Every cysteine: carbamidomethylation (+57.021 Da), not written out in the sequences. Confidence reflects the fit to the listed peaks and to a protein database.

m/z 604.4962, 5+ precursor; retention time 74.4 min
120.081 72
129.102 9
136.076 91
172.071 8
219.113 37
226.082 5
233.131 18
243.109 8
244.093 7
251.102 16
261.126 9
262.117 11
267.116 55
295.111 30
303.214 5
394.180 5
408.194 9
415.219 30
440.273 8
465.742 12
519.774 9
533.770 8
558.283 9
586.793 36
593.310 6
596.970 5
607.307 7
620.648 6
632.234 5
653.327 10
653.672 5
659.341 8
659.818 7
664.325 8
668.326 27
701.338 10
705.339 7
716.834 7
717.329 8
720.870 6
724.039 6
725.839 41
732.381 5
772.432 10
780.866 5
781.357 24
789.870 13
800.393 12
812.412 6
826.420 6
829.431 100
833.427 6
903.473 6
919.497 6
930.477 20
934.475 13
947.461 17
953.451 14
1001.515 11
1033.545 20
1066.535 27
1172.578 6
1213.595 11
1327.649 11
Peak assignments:
303.21 → y2+
440.27 → y3+
732.38 → y5+
829.43 → y6+
415.22 → y6++
930.48 → y7+
465.74 → y7++
1001.52 → y8+
558.28 → y9++
1172.58 → y10+
586.79 → y10++
668.33 → y11++
725.84 → y12++
789.87 → y13++
295.11 → b2+
394.18 → b3+
953.45 → b8+
1066.54 → b9+
533.77 → b9++
1213.60 → b10+
607.31 → b10++
1327.65 → b11+
664.33 → b11++
720.87 → b12++
129.10 → y1-H2O+
812.41 → y6-NH3+
659.82 → y11-NH3++
716.83 → y12-H2O++
717.33 → y12-NH3++
780.87 → y13-H2O++
781.36 → y13-NH3++
267.12 → a2+
172.07 → internal GN
243.11 → internal GNA
244.09 → internal QD
262.12 → internal FN
120.08 → imm. F
136.08 → imm. Y
Interpretation: YMVTNRSTLFNLQDYGNATPEYHRK
Reliability: 0.99
Modified residues: none; Formula: C133H200N38O41S; Calculated mass: 3017.4454 Da; Error: -0.3 ppm; Matched intensity: 74%; Backbone bonds with an ion: 17 of 24; Protein: Mortality factor 4-like protein 1 (LOC113503616, A0A7E5WM95); Location: 325-349; Species: Trichoplusia ni; Residues whose order the peaks leave open: Y1-M2, T4-T8, E21-Y22, R24-K25

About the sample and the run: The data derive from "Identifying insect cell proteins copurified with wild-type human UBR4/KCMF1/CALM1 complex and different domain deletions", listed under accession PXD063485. Sample: Trichoplusia ni. Experimental condition: strain: High Five cells; material: purified recombinant human UBR4/KCMF1/CALM1 complex with copurified insect proteins; extract: HisTrap affinity and size-exclusion purification. Digestion of the proteins employed trypsin. Instrument: Orbitrap Exploris 480 (fragmentation by HCD).